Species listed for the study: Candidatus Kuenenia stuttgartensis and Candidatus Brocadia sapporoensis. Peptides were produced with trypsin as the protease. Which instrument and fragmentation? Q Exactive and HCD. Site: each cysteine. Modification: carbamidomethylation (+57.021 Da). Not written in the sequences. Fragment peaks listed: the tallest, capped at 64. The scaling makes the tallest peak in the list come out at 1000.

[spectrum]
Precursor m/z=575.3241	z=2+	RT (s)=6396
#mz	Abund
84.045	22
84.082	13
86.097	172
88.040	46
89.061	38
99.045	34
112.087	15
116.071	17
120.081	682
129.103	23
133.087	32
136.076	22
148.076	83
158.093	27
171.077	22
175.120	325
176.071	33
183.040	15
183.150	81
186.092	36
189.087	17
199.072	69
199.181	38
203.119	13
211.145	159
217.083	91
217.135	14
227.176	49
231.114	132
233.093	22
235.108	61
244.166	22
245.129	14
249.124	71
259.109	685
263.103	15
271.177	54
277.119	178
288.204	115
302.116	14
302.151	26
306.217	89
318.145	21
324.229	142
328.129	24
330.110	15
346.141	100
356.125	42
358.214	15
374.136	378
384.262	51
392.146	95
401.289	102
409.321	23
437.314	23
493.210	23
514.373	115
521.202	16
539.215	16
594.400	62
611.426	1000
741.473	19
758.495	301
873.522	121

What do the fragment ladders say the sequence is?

Precursor neutral mass is 1148.634 Da (m/z 575.3241, charge state 2+).

y-ion series, C-terminus onward, starting at 19.018 (water plus a proton):
y1 175.120: +156.102 = R
y2 288.204: +113.084 = L/I
y3 401.289: +113.085 = L/I
y4 514.373: +113.084 = L/I
y5 611.426: +97.053 = P
y6 758.495: +147.069 = F
y7 873.522: +115.027 = D
Beyond the last y ion, up to the whole peptide (MH+): 276.12 = perhaps E + F (order unknown)

From a start of one proton (1.007), the b ions read from the N-terminal end:
b1 176.071: +175.064 = F with the terminal +27.99
b2 277.119: +101.048 = T
b3 392.146: +115.027 = D
b4 539.215: +147.069 = F

Match = (+27.99)-FTDFPLLIR, mass (calc.) = 1148.623 Da. Telling L from I takes more than these masses.

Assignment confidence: 0.85
Annotated peaks:
  611.426 y5
  259.109 b2-H2O
  120.081 imm. F
  374.136 b3-H2O
  175.120 y1
  758.495 y6
  277.119 b2
  86.097 imm. L/I
  211.145 int PL
  324.229 int PLL
  873.522 y7
  288.204 y2
  514.373 y4
  401.289 y3
  392.146 b3
  217.083 int TD
  306.217 y5++
  148.076 a1
  183.150 int PL-CO
  249.124 a2
  199.072 int TD-H2O
  594.400 y5-NH3
  235.108 int DF-CO
  271.177 y2-NH3
  384.262 y3-NH3
  227.176 int LL
  88.040 imm. D
  199.181 int LL-CO
  176.071 b1
  158.093 y1-NH3
  437.314 int PLLI
  741.473 y6-NH3
  189.087 int TD-CO
  539.215 b4
  521.202 b4-H2O
  112.087 imm. R-NH3
  263.103 int DF
  358.214 int FPL
  217.135 int FP-CO
  245.129 int FP